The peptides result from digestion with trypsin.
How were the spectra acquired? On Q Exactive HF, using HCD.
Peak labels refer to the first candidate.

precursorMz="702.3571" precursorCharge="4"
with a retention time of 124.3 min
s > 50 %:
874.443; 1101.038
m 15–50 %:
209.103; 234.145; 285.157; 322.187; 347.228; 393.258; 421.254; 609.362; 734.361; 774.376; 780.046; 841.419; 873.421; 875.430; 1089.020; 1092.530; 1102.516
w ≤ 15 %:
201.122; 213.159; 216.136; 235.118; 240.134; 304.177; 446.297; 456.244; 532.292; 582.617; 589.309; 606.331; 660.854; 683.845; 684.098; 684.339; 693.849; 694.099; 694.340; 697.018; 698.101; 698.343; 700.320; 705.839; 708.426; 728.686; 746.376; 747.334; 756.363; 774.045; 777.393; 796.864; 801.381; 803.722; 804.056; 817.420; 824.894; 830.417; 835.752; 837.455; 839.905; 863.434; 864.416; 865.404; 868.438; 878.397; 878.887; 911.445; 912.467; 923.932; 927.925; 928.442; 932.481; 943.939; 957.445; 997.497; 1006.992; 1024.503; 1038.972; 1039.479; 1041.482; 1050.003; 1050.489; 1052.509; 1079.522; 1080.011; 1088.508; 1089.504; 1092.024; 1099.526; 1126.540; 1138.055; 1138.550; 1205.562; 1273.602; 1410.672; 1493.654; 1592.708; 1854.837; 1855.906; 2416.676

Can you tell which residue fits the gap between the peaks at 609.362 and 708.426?
Taking the difference yields 99.064, in agreement with valine (V), residue mass 99.068.

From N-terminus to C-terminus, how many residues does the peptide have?
It has 25 residues.

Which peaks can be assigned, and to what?
* 1101.04 = y(19)++
* 874.44 = y(23)+++
* 873.42 = y(14)++
* 841.42 = y(22)+++
* 347.23 = y(3)+
* 780.05 = y(20)+++
* 234.15 = y(2)+
* 1092.53 = y(19)-NH3++
* 322.19 = internal LAH
* 609.36 = y(5)+
* 209.10 = internal AH
* 421.25 = internal VLAH
* 734.36 = y(19)+++
* 285.16 = b(3)+
* 1092.02 = y(19)-H2O++
* 1273.60 = y(10)+
* 1052.51 = y(18)++
* 997.50 = y(8)+
* 235.12 = internal HP
* 1126.54 = y(9)+
* 756.36 = y(12)++
* 708.43 = y(6)+
* 804.06 = y(21)+++ M+1
* 698.10 = prec-NH3++++
* 705.84 = y(11)++
* 864.42 = y(14)-H2O++
* 446.30 = y(4)+
* 1410.67 = y(11)+
* 1050.00 = b(19)++
* 923.93 = y(15)++
* 582.62 = y(14)+++
* 824.89 = y(13)++
* 456.24 = internal PGSIT
* 830.42 = b(9)-NH3+
* 606.33 = b(6)+
* 201.12 = internal SI
* 803.72 = y(21)+++
* 700.32 = b(19)+++
* 216.14 = y(2)-H2O+
* 213.16 = internal VL
* 1041.48 = b(19)-NH3++
* 1099.53 = b(20)++
* 589.31 = b(6)-NH3+

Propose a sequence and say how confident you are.
- GQVLAHPGSITPHTHFEC[Carbamidomethyl]EVYVLSK | high

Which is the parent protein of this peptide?
Elongation factor Tu (tuf, A0A9E4JWK0, Candidatus Thiodiazotropha), residues 292 to 316.

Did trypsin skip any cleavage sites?
Missed cleavages: none.